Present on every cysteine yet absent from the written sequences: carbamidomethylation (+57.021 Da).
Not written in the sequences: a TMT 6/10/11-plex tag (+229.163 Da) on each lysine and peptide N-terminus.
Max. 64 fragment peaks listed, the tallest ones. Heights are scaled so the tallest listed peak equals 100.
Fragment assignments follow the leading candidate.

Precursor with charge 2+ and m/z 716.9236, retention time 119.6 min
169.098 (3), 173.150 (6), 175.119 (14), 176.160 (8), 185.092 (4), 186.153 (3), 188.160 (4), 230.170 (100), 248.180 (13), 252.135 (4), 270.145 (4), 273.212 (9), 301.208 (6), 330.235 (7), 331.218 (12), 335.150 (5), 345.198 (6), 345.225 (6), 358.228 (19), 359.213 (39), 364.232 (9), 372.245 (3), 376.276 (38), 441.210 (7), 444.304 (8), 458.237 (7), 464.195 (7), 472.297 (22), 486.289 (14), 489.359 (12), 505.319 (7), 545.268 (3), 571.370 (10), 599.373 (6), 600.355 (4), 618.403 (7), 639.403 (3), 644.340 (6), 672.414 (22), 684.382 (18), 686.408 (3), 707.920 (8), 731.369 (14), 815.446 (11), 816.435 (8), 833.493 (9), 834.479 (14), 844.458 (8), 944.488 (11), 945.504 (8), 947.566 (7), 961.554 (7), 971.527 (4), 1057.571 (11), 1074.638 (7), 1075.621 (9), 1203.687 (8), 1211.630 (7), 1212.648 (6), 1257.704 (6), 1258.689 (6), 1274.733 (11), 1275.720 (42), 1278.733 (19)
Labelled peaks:
  376.276 y1 +K
  505.319 y2 +E
  618.403 y3 +L
  834.479 y5 +SE
  947.566 y6 +I
  1075.621 y7 +Q
  358.228 b1 +Q
  486.289 b2 +Q
  599.373 b3 +I
  686.408 b4 +S
  815.446 b5 +E
  1057.571 b7 +LE
  330.235 a1
  707.920 precursor-H2O++
  230.170 whole tag
Putative peptide: QQISELEK (0.99)
Chemical formula: C57[13C]8H111N13[15N]2O20
Calculated monoisotopic mass: 1431.8339 Da
Precursor mass error: -0.9 ppm
Bond coverage: 7 of 7
Neutral mass: 1431.833 Da

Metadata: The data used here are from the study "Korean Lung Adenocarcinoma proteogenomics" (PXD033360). Sampled organism(s): Homo sapiens. Protein digestion was performed with trypsin. The measurements used Q Exactive as the mass spectrometer and HCD for fragmentation.